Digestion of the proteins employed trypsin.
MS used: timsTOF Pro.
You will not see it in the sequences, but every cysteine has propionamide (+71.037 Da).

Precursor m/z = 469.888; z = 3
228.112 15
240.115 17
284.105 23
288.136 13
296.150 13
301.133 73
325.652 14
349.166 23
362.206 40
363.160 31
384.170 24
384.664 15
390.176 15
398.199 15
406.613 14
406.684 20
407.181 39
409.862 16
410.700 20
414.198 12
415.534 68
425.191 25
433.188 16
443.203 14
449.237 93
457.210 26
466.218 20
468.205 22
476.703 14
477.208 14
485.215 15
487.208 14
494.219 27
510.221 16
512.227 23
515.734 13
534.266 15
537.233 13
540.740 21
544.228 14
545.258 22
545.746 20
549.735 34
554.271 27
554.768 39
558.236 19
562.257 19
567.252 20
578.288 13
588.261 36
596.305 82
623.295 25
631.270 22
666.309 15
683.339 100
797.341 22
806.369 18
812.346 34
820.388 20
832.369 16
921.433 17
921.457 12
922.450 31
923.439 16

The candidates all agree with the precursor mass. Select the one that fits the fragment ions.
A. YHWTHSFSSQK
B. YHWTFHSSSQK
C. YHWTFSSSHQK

Chosen: A (YHWTHSFSSQK). The matched b and y ions number 16 for A, 11 for B and 9 for C.

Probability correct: 99%
Peak identities:
* 362.206 = y3
* 449.237 = y4
* 596.305 = y5
* 683.339 = y6
* 820.388 = y7
* 410.700 = y7(2+)
* 921.433 = y8
* 554.271 = y9(2+)
* 415.534 = y10(3+)
* 301.133 = b2
* 487.208 = b3
* 588.261 = b4
* 363.160 = b5(2+)
* 812.346 = b6
* 406.684 = b6(2+)
* 567.252 = b9(2+)
* 631.270 = b10(2+)
* 578.288 = y5-H2O
* 666.309 = y6-NH3
* 545.258 = y9-H2O(2+)
* 545.746 = y9-NH3(2+)
* 558.236 = b9-H2O(2+)
* 288.136 = internal WT
* 407.181 = internal HWT-H2O
* 425.191 = internal HWT
* 512.227 = internal WTHS
* 562.257 = internal HWTH